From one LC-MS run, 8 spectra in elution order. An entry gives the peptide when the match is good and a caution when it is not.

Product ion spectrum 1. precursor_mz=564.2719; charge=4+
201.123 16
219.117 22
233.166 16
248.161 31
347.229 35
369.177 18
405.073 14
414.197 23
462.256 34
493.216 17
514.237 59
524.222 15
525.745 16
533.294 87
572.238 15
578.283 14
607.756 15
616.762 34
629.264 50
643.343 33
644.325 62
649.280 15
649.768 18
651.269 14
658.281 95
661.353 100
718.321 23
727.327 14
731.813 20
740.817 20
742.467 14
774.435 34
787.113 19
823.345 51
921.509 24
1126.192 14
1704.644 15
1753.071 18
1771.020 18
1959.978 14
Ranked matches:
1. NRQDN[+0.9840]GHHSNATFIQADVTK [0.98]
Calculated monoisotopic mass: 2253.0523 Da | Precursor mass error: +2.8 ppm | Cleavages seen: 12 of 19 | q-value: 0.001 | Observed mass: 2253.058 Da | Stretches of unproven order: N1-D4, G6-H7, H8-S9, N10-A11, T19-K20
Interpreted peaks: {"201.123": "internal VT", "248.161": "y(2)", "347.229": "y(3)", "414.197": "internal QADV", "462.256": "y(4)", "514.237": "b(4)", "524.222": "b(9)++", "533.294": "y(5)", "572.238": "b(10)-H2O++", "607.756": "b(11)-H2O++", "616.762": "b(11)++", "629.264": "b(5)", "643.343": "y(6)-H2O", "644.325": "y(6)-NH3", "658.281": "b(12)-H2O++", "661.353": "y(6)", "731.813": "b(13)-H2O++", "740.817": "b(13)++", "774.435": "y(7)", "823.345": "b(7)", "921.509": "y(8)"}

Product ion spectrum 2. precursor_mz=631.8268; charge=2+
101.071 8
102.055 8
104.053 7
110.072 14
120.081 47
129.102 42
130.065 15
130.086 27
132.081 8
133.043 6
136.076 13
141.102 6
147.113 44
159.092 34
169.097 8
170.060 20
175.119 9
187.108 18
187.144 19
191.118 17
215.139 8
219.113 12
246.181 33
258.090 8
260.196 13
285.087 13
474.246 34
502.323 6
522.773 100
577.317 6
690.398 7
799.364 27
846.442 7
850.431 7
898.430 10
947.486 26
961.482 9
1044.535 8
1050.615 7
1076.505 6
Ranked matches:
1. FAPPC[+57.0215]LTTEVK [0.99]
Calculated monoisotopic mass: 1261.6377 Da | Precursor mass error: +1.1 ppm | Cleavages seen: 7 of 10 | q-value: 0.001 | Observed mass: 1261.639 Da | Stretches of unproven order: F1-A2, T7-E9
Interpreted peaks: {"102.055": "imm. E", "120.081": "imm. F", "129.102": "y(1)-H2O", "130.086": "y(1)-NH3", "133.043": "imm. C(cam)", "141.102": "internal AP-CO", "147.113": "y(1)", "169.097": "internal AP", "187.144": "internal LT-CO", "191.118": "a(2)", "215.139": "internal LT", "219.113": "b(2)", "246.181": "y(2)", "258.090": "internal PC[+57.0215]", "474.246": "y(8)++", "522.773": "y(9)++", "577.317": "y(5)", "690.398": "y(6)", "850.431": "y(7)", "947.486": "y(8)", "1044.535": "y(9)"}

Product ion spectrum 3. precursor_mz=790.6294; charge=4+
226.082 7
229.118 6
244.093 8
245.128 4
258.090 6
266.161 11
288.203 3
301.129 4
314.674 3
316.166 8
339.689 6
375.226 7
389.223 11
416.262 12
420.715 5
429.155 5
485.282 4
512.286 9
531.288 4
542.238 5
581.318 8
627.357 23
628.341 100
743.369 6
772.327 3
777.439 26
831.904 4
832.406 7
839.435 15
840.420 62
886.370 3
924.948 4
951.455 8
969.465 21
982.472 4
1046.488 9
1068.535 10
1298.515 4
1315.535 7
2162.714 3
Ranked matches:
1. HKPFAPVPC[+57.0215]GNLTENWNEVEPDPN[+0.9840]QLR [0.98]
Calculated monoisotopic mass: 3158.4880 Da | Precursor mass error: +0.2 ppm | Cleavages seen: 14 of 26 | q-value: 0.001 | Observed mass: 3158.488 Da | Stretches of unproven order: H1-K2, P3-A5, P8-N15, N17-E18, L26-R27
Interpreted peaks: {"226.082": "internal EN-H2O", "229.118": "internal EV", "244.093": "internal EN", "245.128": "internal PF", "258.090": "internal PC[+57.0215]", "266.161": "b(2)", "288.203": "y(2)", "301.129": "internal NW", "314.674": "y(5)++", "316.166": "internal PFA", "339.689": "b(6)++", "389.223": "b(7)++", "416.262": "y(3)", "420.715": "y(7)++", "429.155": "internal PC[+57.0215]GN", "512.286": "internal PFAPV", "531.288": "y(4)", "542.238": "internal PC[+57.0215]GNL", "581.318": "b(5)", "628.341": "y(5)", "743.369": "y(6)", "777.439": "b(7)", "831.904": "b(15)++", "832.406": "b(15)++ 13C", "840.420": "y(7)", "924.948": "b(16)++", "951.455": "y(8)-H2O", "969.465": "y(8)", "1046.488": "b(18)++", "1068.535": "y(9)"}

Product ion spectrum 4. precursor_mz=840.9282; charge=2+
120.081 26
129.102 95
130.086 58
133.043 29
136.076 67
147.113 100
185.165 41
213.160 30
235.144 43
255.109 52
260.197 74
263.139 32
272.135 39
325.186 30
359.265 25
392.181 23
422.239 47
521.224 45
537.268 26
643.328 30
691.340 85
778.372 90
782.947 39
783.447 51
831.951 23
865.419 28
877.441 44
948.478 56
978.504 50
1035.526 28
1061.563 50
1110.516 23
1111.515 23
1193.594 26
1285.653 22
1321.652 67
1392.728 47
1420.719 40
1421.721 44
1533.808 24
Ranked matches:
1. VYEEVLAVSPGN[+0.9840]GFAK [0.98]
Calculated monoisotopic mass: 1679.8407 Da | Precursor mass error: +0.7 ppm | Cleavages seen: 11 of 15 | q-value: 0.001 | Observed mass: 1679.842 Da | Stretches of unproven order: V1-Y2, P10-G11, G13-A15
Interpreted peaks: {"120.081": "imm. F", "129.102": "y(1)-H2O", "130.086": "y(1)-NH3", "136.076": "imm. Y", "147.113": "y(1)", "185.165": "internal VL-CO", "213.160": "internal VL", "235.144": "a(2)", "263.139": "b(2)", "392.181": "b(3)", "422.239": "y(4)", "521.224": "b(4)", "537.268": "y(5)", "691.340": "y(7)", "778.372": "y(8)", "877.441": "y(9)", "948.478": "y(10)", "1061.563": "y(11)"}

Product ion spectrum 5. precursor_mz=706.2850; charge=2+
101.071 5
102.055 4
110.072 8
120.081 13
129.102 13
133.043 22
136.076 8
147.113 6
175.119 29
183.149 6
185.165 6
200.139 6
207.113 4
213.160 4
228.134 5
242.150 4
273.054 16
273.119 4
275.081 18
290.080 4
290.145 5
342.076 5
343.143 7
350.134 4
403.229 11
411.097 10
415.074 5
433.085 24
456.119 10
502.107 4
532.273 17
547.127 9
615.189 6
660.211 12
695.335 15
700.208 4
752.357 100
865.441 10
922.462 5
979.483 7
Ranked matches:
1. C[+39.9949]EC[+57.0215]NIGYELDR [0.75]
2. none of these [0.25]
Observed mass: 1410.555 Da
Interpreted peaks: {"102.055": "imm. E", "133.043": "imm. C(cam)", "136.076": "imm. Y", "175.119": "y(1)", "200.139": "internal NI-CO", "228.134": "internal NI", "273.054": "b(2)", "273.119": "y(2)-NH3", "275.081": "internal C[+57.0215]N", "290.080": "internal EC[+57.0215]", "290.145": "y(2)", "350.134": "internal GYE", "403.229": "y(3)", "415.074": "b(3)-H2O", "433.085": "b(3)", "532.273": "y(4)", "547.127": "b(4)", "660.211": "b(5)", "695.335": "y(5)", "700.208": "b(6)-NH3", "752.357": "y(6)", "865.441": "y(7)", "979.483": "y(8)"}

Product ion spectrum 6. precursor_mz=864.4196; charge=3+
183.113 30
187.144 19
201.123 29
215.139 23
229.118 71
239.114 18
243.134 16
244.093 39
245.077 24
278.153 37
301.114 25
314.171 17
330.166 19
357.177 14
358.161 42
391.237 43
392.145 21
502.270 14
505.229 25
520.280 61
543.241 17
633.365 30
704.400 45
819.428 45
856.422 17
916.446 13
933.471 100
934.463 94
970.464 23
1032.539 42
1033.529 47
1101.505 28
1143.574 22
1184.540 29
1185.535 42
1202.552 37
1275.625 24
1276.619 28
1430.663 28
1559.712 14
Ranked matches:
1. LDEFITHNMTLDQVNDAIELMK with an M+1 precursor [0.70]
2. LDEFITHNMTLDQ[+0.9840]VNDAIELMK [0.15]
3. none of these [0.15]
Observed mass: 2590.237 Da (M+1 peak)
Interpreted peaks (best match): {"187.144": "internal IT-CO", "201.123": "a(2)", "215.139": "internal IT", "229.118": "b(2)", "239.114": "internal TH", "243.134": "internal IE", "244.093": "internal DQ", "245.077": "internal DE", "278.153": "y(2)", "301.114": "internal NDA", "314.171": "internal AIE", "330.166": "a(3)", "357.177": "internal LDQ", "358.161": "b(3)", "391.237": "y(3)", "392.145": "internal DEF", "502.270": "y(4)-H2O", "505.229": "b(4)", "520.280": "y(4)", "633.365": "y(5)", "704.400": "y(6)", "819.428": "y(7)", "856.422": "b(7)", "916.446": "y(8)-NH3", "933.471": "y(8)", "970.464": "b(8)", "1032.539": "y(9)", "1101.505": "b(9)", "1143.574": "y(10)-NH3", "1184.540": "b(10)-H2O", "1185.535": "b(10)-NH3", "1202.552": "b(10)", "1275.625": "y(11)", "1276.619": "y(11) 13C", "1430.663": "b(12)"}

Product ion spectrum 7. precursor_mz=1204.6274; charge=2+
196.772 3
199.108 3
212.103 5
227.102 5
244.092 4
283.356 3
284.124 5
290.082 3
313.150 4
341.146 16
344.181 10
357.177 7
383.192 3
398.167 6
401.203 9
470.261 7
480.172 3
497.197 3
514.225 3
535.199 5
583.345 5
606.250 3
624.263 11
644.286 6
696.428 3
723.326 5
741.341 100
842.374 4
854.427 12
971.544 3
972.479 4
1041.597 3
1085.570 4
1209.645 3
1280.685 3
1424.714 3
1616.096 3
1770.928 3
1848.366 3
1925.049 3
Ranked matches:
1. LDQILLN[+0.9840]GNNITMLIPGGEGPEV [0.65]
2. LDQILLNGN[+0.9840]NITMLIPGGEGPEV [0.15]
3. LDQILLNGNN[+0.9840]ITMLIPGGEGPEV [0.10]
Observed mass: 2407.240 Da
Interpreted peaks (best match): {"199.108": "internal PE-CO", "212.103": "internal PGG", "227.102": "internal PE", "244.092": "internal DQ", "284.124": "internal EGP", "341.146": "internal PGGE", "344.181": "y(3)", "357.177": "b(3)", "383.192": "y(4)-H2O", "398.167": "internal PGGEG", "401.203": "y(4)", "470.261": "b(4)", "583.345": "b(5)", "644.286": "y(7)", "696.428": "b(6)", "723.326": "y(8)-H2O", "741.341": "y(8)", "854.427": "y(9)", "1209.645": "b(11)", "1424.714": "b(13)-NH3"}

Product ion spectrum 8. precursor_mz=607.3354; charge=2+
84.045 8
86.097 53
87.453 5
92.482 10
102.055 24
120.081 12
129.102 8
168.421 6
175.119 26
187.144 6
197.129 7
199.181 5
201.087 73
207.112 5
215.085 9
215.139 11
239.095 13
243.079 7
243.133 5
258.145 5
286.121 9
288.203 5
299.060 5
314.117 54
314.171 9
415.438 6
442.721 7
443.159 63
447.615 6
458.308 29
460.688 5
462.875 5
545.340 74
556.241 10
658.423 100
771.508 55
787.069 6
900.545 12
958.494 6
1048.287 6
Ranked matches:
1. C[+39.9949]VAEIISGLIR [0.75]
2. none of these [0.25]
Observed mass: 1212.656 Da
Interpreted peaks: {"84.045": "imm. E-H2O", "86.097": "imm. L/I", "102.055": "imm. E", "175.119": "y(1)", "201.087": "internal AE", "215.085": "a(2)", "215.139": "internal EI-CO", "243.079": "b(2)", "243.133": "internal EI", "258.145": "internal ISG", "286.121": "a(3)", "288.203": "y(2)", "314.117": "b(3)", "314.171": "internal AEI", "443.159": "b(4)", "458.308": "y(4)", "545.340": "y(5)", "556.241": "b(5)", "658.423": "y(6)", "771.508": "y(7)", "900.545": "y(8)"}

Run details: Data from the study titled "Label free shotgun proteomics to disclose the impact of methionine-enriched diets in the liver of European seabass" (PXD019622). Sample source (organism): Dicentrarchus labrax. Sample details: material: liver; time: 85 days of feeding. Digestion enzyme: trypsin. The instrument was Q Exactive.